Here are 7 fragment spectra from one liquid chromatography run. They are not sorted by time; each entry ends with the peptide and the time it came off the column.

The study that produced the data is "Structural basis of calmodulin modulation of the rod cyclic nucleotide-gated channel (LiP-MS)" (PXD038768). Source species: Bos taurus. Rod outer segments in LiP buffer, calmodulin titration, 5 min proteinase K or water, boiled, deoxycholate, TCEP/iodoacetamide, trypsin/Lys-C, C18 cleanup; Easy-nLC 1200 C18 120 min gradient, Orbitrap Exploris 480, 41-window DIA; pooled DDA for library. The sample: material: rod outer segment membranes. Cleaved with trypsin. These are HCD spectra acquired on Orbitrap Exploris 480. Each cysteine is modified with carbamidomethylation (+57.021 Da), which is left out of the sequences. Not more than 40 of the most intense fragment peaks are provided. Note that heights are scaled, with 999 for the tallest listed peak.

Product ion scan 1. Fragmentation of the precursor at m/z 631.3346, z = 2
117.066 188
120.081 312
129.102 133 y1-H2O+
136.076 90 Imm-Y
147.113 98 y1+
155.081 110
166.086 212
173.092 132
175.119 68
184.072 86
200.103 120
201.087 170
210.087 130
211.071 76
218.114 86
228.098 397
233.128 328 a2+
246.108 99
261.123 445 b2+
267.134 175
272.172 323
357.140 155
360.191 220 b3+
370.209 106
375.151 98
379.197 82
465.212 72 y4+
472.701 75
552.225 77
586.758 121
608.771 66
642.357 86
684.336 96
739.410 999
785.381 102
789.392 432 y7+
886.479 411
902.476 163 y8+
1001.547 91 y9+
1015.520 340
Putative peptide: PYVLPVQCTGK, 99%
Retention time: 66.7 min

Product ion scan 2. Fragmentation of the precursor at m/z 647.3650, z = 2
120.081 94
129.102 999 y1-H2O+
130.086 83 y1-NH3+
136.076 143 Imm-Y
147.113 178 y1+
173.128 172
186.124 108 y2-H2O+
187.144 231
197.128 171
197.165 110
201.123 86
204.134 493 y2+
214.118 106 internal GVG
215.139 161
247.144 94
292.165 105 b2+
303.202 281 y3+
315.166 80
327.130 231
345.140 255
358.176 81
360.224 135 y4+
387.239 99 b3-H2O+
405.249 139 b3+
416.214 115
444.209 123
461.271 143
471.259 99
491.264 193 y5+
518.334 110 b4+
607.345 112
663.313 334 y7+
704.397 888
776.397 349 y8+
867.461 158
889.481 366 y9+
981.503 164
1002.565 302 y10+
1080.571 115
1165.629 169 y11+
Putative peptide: KYIIIGDMGVGK, 99%
Retention time: 76.0 min

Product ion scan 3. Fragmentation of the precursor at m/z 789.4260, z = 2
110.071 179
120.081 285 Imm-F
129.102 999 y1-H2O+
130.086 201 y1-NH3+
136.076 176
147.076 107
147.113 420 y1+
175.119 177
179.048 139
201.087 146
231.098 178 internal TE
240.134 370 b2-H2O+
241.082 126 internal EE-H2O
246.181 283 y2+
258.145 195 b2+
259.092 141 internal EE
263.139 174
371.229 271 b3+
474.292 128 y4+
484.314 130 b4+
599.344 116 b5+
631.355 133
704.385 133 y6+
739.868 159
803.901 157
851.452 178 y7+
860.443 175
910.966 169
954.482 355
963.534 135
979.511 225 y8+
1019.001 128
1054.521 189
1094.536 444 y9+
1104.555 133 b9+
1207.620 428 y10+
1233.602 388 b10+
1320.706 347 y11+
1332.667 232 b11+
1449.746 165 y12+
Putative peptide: KEILDQFTEEVVK, 99%
Retention time: 88.9 min

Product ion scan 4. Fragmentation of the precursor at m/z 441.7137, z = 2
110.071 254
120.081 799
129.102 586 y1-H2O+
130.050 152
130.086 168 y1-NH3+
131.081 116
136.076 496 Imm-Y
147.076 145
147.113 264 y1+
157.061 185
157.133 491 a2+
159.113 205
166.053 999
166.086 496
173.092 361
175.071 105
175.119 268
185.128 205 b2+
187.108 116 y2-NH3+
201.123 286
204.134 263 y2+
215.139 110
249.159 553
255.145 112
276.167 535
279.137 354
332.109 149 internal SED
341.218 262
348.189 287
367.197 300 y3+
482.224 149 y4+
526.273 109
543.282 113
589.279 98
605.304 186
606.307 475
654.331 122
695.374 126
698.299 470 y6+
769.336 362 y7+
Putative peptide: LASEDYGK, 99%
Retention time: 20.9 min

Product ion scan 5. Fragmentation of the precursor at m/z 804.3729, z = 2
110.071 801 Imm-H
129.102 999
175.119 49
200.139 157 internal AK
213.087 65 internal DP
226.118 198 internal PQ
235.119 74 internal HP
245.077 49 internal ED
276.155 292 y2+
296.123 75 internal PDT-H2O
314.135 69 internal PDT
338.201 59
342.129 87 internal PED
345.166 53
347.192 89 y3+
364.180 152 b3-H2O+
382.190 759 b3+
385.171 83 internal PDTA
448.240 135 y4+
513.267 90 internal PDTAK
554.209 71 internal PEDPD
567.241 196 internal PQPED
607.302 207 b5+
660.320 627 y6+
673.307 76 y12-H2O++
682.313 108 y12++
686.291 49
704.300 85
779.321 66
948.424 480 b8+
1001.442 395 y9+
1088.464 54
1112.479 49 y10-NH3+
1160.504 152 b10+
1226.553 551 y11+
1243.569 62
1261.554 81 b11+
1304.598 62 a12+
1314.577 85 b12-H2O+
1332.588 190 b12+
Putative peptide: LMHPQPEDPDTAKE, 99%
Retention time: 37.9 min

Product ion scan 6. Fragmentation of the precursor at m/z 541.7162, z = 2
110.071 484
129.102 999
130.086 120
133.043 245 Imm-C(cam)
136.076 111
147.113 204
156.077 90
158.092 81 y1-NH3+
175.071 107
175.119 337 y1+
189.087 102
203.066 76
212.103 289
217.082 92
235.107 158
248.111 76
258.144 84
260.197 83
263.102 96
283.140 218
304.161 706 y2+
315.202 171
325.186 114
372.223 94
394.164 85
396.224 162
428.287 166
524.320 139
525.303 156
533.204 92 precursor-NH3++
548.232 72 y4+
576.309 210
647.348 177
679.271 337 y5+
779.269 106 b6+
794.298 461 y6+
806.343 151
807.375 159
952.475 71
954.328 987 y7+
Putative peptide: KCDMEDER, 99%
Retention time: 13.4 min

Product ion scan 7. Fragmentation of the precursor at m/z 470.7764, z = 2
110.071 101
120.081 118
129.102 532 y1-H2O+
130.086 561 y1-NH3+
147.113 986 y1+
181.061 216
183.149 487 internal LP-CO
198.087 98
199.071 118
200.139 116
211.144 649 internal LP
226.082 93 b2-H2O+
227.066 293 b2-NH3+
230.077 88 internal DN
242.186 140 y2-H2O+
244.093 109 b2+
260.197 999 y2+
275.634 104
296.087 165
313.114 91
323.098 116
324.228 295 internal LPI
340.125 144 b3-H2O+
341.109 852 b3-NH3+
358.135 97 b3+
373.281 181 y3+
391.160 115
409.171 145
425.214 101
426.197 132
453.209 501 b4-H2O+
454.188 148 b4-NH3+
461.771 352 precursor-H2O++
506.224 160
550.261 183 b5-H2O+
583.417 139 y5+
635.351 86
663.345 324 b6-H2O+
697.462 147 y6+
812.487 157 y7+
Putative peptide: QDNLPILK, 99%
Retention time: 67.3 min